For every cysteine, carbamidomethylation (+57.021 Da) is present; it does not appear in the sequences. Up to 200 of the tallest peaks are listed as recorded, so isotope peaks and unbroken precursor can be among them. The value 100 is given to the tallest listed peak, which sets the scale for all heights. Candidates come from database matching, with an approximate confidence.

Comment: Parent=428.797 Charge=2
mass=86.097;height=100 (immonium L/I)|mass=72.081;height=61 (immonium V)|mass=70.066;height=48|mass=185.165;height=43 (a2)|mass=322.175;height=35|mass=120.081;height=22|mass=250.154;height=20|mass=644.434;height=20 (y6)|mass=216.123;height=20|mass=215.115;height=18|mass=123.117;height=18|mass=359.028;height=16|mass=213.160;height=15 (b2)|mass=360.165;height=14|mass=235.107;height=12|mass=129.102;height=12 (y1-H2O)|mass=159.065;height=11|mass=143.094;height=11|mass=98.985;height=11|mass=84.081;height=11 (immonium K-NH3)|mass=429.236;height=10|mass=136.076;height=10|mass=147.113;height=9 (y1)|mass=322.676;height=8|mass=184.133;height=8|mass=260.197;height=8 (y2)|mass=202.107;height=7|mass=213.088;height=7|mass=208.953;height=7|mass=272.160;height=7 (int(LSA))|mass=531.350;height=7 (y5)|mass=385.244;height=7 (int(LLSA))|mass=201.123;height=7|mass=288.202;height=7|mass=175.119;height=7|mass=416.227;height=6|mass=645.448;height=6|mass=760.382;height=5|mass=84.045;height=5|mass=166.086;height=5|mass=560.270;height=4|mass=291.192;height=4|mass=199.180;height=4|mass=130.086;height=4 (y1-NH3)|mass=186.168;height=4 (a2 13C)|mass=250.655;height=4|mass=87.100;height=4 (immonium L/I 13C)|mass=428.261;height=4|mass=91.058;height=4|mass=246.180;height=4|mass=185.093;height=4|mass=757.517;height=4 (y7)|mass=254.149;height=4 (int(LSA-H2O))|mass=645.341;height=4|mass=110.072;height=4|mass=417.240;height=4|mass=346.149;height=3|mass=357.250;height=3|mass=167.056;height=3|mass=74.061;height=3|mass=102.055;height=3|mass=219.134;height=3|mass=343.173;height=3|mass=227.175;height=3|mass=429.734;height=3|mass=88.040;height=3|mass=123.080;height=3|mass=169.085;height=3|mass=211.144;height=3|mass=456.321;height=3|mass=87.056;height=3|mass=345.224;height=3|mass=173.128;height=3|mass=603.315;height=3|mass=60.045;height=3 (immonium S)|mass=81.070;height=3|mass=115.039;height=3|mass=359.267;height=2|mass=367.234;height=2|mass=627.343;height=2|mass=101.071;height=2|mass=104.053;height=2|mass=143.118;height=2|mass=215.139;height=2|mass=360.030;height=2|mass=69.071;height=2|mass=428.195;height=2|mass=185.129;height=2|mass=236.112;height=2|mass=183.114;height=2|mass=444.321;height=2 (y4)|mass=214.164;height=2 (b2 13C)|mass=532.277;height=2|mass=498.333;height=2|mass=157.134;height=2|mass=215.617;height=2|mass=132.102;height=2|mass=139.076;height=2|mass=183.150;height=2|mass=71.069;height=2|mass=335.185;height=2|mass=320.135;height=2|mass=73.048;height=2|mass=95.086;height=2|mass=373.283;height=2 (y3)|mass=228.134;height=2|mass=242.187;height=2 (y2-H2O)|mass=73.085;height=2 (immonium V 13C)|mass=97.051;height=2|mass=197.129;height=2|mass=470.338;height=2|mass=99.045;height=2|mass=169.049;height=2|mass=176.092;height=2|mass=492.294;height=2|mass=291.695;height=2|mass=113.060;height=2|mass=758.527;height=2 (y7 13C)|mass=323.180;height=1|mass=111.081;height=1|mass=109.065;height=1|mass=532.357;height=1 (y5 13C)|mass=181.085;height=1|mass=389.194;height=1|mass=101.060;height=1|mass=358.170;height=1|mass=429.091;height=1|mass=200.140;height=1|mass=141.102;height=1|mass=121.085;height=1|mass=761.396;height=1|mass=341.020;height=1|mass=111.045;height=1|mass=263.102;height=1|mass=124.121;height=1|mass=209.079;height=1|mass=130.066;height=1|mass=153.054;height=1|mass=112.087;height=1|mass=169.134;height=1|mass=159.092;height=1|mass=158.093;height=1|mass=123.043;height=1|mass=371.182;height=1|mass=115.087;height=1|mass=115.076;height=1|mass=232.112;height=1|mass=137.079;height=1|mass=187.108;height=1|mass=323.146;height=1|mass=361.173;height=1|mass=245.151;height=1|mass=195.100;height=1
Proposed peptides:
* VLLSAILK 0.99
Theoretical neutral mass: 855.5793 Da
Bonds covered: 7 of 7
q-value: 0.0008
Protein match: Intraflagellar transport protein 81 (GL50803_0015428, A8B296)
Taxon: Giardia intestinalis
Neutral mass: 855.579 Da

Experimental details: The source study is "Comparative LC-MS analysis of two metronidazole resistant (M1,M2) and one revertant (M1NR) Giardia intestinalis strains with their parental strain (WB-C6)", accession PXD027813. Taxonomy: Giardia lamblia ATCC 50803. Digestion enzyme: trypsin. These are HCD spectra acquired on Q Exactive Plus.